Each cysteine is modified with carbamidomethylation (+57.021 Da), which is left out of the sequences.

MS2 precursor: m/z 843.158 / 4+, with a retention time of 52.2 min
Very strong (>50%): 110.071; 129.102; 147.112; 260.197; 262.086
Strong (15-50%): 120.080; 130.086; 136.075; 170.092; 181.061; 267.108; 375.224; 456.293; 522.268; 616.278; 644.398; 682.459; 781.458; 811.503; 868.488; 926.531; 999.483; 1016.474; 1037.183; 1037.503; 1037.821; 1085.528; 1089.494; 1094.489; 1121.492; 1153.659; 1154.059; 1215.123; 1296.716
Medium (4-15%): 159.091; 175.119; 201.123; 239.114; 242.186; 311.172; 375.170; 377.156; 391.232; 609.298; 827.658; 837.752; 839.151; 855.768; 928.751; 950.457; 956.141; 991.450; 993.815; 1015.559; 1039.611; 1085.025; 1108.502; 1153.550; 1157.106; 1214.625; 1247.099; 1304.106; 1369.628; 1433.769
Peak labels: 147.112 -> y1 +K | 260.197 -> y2 +L | 375.224 -> y3 +D | 644.398 -> y6 +GLV | 781.458 -> y7 +H | 391.232 -> y7++ | 868.488 -> y8 +S | 1015.559 -> y9 +F | 1157.106 -> y20++ | 1214.625 -> y21++ +D | 855.768 -> y22+++ +H | 956.141 -> y24+++ +DW | 262.086 -> b2 +NM(+15.99) | 375.170 -> b3 +L | 1121.492 -> b18++ | 129.102 -> y1-H2O | 130.086 -> y1-NH3 | 242.186 -> y2-H2O | 311.172 -> b3-CH4SO | 201.123 -> internal SL | 110.071 -> immonium H | 120.080 -> immonium F | 159.091 -> immonium W | 1215.123 -> y21++ isotope
Likeliest peptide: NM(+15.99)LEDWHDAEQIREESLELFSHGLVDLK [0.99]
Modified residues: oxidation on M2
Elemental formula: C147H225N39O50S
Share of listed intensity explained: 51%
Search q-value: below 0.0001
Protein match: Biosynthetic arginine decarboxylase (speA, A0A246EVF7)
Taxon: Prevotella intermedia
Precursor neutral mass: 3368.603 Da
Stretches of unproven order: N1-M2, D5-W6, A9-E18, G23-V25

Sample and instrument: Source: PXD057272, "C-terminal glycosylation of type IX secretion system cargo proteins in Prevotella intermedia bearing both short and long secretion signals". Source species: Prevotella intermedia ATCC 25611 = DSM 20706. Sample conditions: strain: ATCC 25611; medium: brain-heart infusion and tryptic soy broth with hemin, vitamin K and cysteine; time: 24 h growth. Digestion enzyme: trypsin. Instrument = Orbitrap Fusion Lumos.